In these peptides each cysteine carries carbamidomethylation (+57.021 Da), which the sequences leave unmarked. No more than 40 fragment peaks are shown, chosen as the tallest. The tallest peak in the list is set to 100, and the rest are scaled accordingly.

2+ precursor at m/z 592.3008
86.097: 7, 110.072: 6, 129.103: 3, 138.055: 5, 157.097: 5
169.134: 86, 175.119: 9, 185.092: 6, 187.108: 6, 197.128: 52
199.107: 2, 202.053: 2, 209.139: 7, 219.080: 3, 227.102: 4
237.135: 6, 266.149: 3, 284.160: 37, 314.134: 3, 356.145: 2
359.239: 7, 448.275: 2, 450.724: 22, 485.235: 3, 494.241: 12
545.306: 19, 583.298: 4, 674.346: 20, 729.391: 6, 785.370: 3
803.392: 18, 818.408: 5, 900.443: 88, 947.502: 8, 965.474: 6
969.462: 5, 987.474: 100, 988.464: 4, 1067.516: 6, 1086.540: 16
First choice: PVSPEEGEALR (prob. 99%)
Molecular formula: C50H82N14O19
Calculated monoisotopic mass: 1182.5881 Da
Precursor error: -0.9 ppm
Matched intensity: 88%
Source protein: RHO1 protein (SMACR_06239, A0A8S8ZPP4)
Protein positions: 139-149
Annotation:
86.097: 7 [immonium L/I], 110.072: 6 [none], 129.103: 3 [none], 138.055: 5 [none], 157.097: 5 [int. SP-CO]
169.134: 86 [a2], 175.119: 9 [y1], 185.092: 6 [int. SP], 187.108: 6 [int. VS], 197.128: 52 [b2]
199.107: 2 [int. PE-CO], 202.053: 2 [none], 209.139: 7 [none], 219.080: 3 [none], 227.102: 4 [int. PE]
237.135: 6 [none], 266.149: 3 [b3-H2O], 284.160: 37 [b3], 314.134: 3 [int. SPE], 356.145: 2 [int. PEE]
359.239: 7 [y3], 448.275: 2 [none], 450.724: 22 [y8++], 485.235: 3 [y9-H2O++], 494.241: 12 [y9++]
545.306: 19 [y5], 583.298: 4 [p-H2O++], 674.346: 20 [y6], 729.391: 6 [none], 785.370: 3 [none]
803.392: 18 [y7], 818.408: 5 [none], 900.443: 88 [y8], 947.502: 8 [none], 965.474: 6 [none]
969.462: 5 [y9-H2O], 987.474: 100 [y9], 988.464: 4 [none], 1067.516: 6 [none], 1086.540: 16 [y10]

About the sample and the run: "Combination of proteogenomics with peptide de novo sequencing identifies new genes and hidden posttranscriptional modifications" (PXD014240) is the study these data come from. The origin of the sample is Sordaria macrospora. Digestion: trypsin.